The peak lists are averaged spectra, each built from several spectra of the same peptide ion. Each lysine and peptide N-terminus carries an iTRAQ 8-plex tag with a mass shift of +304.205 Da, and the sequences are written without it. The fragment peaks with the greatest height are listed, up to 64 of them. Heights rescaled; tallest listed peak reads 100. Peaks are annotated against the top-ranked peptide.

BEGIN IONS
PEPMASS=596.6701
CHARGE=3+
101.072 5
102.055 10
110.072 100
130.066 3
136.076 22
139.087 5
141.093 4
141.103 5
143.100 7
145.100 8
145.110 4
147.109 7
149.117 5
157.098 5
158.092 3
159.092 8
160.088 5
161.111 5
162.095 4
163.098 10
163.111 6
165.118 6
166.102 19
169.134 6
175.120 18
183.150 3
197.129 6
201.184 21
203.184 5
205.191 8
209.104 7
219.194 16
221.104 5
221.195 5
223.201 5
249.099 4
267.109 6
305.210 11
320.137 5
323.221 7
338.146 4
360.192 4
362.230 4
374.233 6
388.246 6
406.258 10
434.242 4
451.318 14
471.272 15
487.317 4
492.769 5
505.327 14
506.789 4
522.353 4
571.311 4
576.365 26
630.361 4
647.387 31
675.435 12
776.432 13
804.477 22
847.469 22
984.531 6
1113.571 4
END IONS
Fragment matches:
175.120 → y1
647.387 → y5
776.432 → y6
847.469 → y7
984.531 → y8
492.769 → y8++
1113.571 → y9
406.258 → b1
505.327 → b2
576.365 → b3
675.435 → b4
804.477 → b5
471.272 → b6++
506.789 → b7++
571.311 → b8++
158.092 → y1-NH3
434.242 → y3-NH3
630.361 → y5-NH3
487.317 → b2-H2O
169.134 → int. PV-CO
197.129 → int. PV
209.104 → int. HA
249.099 → int. EH-H2O
267.109 → int. EH
320.137 → int. EHA-H2O
338.146 → int. EHA
360.192 → int. PVY
102.055 → imm(E)
110.072 → imm(H)
136.076 → imm(Y)
305.210 → cleaved tag
Possible peptides:
* TVAVEHAEPVYLR (0.99)
Mods: only the fixed ones
Explained intensity: 64%
Cleavages seen: 9 of 12
Order taken from the database: P9-L12

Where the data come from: The sample was obtained from Escherichia coli. Fragmentation | HCD.